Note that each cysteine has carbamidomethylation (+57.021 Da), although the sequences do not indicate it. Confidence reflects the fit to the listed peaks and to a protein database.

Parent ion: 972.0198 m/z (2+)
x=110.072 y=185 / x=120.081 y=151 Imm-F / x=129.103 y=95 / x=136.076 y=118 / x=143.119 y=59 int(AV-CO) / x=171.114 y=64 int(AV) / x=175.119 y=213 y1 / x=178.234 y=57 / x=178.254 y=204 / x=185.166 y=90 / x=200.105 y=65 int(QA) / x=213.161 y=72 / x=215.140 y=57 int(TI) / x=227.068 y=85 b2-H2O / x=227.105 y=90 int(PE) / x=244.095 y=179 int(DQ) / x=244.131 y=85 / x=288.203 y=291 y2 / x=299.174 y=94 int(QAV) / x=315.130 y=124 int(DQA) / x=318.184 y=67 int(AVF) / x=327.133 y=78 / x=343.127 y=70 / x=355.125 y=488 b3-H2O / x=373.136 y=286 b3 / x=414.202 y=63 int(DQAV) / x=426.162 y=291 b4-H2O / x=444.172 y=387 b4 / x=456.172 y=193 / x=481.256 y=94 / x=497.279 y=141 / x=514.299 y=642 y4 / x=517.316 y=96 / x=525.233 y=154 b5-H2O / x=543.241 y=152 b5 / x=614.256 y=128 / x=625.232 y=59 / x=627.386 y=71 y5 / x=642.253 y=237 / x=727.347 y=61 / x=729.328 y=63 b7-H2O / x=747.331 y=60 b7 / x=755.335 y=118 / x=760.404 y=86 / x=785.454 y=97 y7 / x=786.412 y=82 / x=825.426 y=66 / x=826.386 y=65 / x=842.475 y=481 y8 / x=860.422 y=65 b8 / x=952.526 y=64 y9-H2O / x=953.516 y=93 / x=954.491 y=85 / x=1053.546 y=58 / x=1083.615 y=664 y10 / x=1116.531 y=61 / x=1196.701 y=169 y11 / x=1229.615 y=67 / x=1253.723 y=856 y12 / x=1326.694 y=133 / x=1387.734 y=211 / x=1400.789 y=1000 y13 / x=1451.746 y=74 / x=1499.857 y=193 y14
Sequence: EDQAVFGIIQGGTIPELR (99%)
Modifications: none
Molecular formula: C86H139N23O28
Calculated mass: 1942.0160 Da
Share of listed intensity explained: 70%
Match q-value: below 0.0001
Order not fixed by the main ion series: E1-Q3, I9-Q10, G12-T13, P15-E16

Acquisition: Sample: Moorella thermoacetica ATCC 39073. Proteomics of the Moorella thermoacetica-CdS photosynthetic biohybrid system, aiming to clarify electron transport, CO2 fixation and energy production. Sample details: strain: ATCC 39073. The protein sample was treated with trypsin for digestion. Acquisition details: instrument Orbitrap Fusion Lumos, fragmentation HCD.